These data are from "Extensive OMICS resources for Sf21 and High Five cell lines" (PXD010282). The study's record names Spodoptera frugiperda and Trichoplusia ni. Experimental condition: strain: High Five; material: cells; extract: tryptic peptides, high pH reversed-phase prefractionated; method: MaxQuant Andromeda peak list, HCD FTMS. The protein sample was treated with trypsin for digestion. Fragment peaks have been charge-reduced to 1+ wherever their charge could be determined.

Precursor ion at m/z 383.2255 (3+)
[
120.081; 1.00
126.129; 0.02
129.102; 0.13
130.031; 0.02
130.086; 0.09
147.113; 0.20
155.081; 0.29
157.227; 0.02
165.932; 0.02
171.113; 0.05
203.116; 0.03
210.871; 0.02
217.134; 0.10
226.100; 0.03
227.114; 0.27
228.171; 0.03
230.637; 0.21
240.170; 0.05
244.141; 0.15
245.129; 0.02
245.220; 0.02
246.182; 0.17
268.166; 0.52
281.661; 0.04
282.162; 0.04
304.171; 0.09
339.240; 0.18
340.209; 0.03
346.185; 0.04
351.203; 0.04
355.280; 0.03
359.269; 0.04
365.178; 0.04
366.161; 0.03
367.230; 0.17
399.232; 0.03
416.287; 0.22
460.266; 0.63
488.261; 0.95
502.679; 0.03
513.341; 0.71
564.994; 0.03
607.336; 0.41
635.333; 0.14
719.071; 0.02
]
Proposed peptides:
* SRPFFPGLVK [99%]
Theoretical neutral mass: 1146.6550 Da; Mass error: -0.3 ppm; Protein: Nucleoside diphosphate kinase (LOC113492544, A0A7E5VC21); Taxon: Trichoplusia ni; Measured neutral mass: 1146.655 Da; Termini: one end was not made by the enzyme; Residues the ladder does not order: S1-R2, P3-F4
Assigned peaks:
120.081: imm(F)
129.102: y1-H2O
130.086: y1-NH3
147.113: y1
155.081: int(PG)
171.113: int(GL)
217.134: int(PF-CO)
227.114: b2-NH3
228.171: y2-H2O
244.141: b2
245.129: int(PF)
246.182: y2
268.166: int(PGL)
359.269: y3
416.287: y4
460.266: a4
488.261: b4
513.341: y5
607.336: a5
635.333: b5